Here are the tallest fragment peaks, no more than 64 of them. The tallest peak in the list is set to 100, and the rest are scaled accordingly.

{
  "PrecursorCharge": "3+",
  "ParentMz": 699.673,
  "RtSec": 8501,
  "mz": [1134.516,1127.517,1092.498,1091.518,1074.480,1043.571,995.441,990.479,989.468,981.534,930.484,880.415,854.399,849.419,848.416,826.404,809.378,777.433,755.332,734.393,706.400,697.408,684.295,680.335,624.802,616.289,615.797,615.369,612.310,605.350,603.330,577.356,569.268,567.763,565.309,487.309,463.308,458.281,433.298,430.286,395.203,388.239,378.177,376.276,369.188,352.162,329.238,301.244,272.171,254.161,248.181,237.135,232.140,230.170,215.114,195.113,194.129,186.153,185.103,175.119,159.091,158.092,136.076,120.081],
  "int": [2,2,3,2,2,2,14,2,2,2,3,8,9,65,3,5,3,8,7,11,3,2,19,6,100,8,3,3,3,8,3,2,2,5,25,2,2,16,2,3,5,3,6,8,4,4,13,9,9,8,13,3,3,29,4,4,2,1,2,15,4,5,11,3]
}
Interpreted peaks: y_1 +R 175.119 | y_2 +G 232.140 | y_3 +Y 395.203 | y_5 +AV 565.309 | y_6 +D 680.335 | y_7 +E 809.378 | y_8 +A 880.415 | y_9 +D 995.441 | y_11^2 +PR 624.802 | b_1 +[TMT6plex]-V 329.238 | b_2 +E 458.281 | b_3 +F 605.350 | b_4 +E 734.393 | b_5 +D 849.419 | y_1-17 158.092 | y_2-17 215.114 | y_3-17 378.177 | y_10-17 1134.516 | y_10-17^2 567.763 | y_11-18^2 615.797 | y_11-17^2 616.289 | a_1 301.244 | a_2 430.286 | a_3 577.356 | a_4 706.400 | internal PR 254.161 | internal DPR 369.188 | internal PRDAE 569.268 | internal PRDAED 684.295 | imm. F 120.081 | imm. Y 136.076 | intact tag 230.170
Call: [TMT6plex]-VEFEDPRDAEDAVYGR
Posterior probability: 99%
Other possibilities: nothing close
Modifications: a TMT 6/10/11-plex tag on the N-terminus | Cleavages seen: 13 of 15 | Protein: Serine/arginine-rich splicing factor 1 (SRSF1, Q07955) | Residues: 59-74 | Species: Homo sapiens | Measured neutral mass: 2095.997 Da | Peptide ends: one end was not made by the enzyme

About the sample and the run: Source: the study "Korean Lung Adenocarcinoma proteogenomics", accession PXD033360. The sample analysed here came from Homo sapiens. Experimental condition: material: lung tissue; clinical group: never-smoker lung adenocarcinoma without EGFR or ALK alteration; extract: tryptic peptides, high-pH reversed-phase fraction, global proteome; fraction: 8. Protease for the digest: trypsin. The measurements used Q Exactive as the mass spectrometer and HCD for fragmentation.